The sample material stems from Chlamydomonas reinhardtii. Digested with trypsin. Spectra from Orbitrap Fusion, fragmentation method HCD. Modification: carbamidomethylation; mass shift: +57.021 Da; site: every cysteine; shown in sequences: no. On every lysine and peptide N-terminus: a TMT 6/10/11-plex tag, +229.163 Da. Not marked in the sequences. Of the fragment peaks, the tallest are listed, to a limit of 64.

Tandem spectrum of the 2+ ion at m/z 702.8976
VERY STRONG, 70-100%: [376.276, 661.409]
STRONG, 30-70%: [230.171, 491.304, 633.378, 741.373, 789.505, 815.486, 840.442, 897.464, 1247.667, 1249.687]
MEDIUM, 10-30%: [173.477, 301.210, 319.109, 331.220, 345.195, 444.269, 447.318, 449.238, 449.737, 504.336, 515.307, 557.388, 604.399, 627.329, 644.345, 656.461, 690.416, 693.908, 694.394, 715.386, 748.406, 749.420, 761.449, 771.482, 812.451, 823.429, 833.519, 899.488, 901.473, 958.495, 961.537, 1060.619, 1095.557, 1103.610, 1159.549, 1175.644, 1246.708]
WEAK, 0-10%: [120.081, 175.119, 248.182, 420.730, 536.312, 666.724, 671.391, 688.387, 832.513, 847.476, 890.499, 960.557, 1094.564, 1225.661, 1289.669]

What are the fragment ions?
{"376.276": "y1 +K", "447.318": "y2 +A", "504.336": "y3 +G", "690.416": "y4 +W", "761.449": "y5 +A", "890.499": "y6 +E", "961.537": "y7 +A", "1060.619": "y8 +V", "345.195": "b1 +D", "444.269": "b2 +V", "515.307": "b3 +A", "644.345": "b4 +E", "715.386": "b5 +A", "901.473": "b6 +W", "958.495": "b7 +G", "693.908": "parent-H2O++", "694.394": "parent-NH3++", "230.171": "tag ion"}

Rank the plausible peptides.
DVAEAWGAK
Probability: 99%

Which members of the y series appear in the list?
y1, y2, y3, y4, y5, y6, y7 and y8.

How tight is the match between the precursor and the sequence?
-0.6 ppm, based on a calculated m/z of 702.8980.

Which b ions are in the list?
b1, b2, b3, b4, b5, b6 and b7.

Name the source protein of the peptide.
Uncharacterized protein (CHLRE_17g744147v5, A0A2K3CS00), residues 1409 to 1417.